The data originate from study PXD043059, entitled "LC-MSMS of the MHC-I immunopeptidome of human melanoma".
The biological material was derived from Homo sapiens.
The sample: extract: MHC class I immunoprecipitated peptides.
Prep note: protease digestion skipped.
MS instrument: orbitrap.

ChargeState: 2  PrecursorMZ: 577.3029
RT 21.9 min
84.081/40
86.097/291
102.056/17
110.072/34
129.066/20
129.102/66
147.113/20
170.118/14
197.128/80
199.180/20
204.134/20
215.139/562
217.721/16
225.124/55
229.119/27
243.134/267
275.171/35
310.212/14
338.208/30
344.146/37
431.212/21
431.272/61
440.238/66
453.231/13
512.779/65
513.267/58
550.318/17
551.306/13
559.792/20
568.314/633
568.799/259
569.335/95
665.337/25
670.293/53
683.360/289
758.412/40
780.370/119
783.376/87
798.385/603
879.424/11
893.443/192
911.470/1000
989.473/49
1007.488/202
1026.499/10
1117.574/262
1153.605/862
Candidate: EIIDDHRAGK (confidence 99%)
Chemical formula: C48H80N16O17; Theoretical neutral mass: 1152.5887 Da; Precursor error: +2.2 ppm; Matched intensity: 58%; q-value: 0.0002; Species: Homo sapiens; Observed mass: 1152.591 Da; Stretches of unproven order: D5-H6
Annotation: {"147.113": "y1", "204.134": "y2", "275.171": "y3", "431.272": "y4", "683.360": "y6", "798.385": "y7", "911.470": "y8", "512.779": "y9^2", "243.134": "b2", "879.424": "b7", "1007.488": "b9", "129.102": "y1-H2O", "551.306": "y5-NH3", "780.370": "y7-H2O", "225.124": "b2-H2O", "338.208": "b3-H2O", "453.231": "b4-H2O", "431.212": "b7-H2O^2", "989.473": "b9-H2O", "102.056": "a1", "215.139": "a2", "129.066": "int. AG", "229.119": "int. ID", "344.146": "int. IDD", "84.081": "imm. K-NH3", "86.097": "imm. L/I", "110.072": "imm. H"}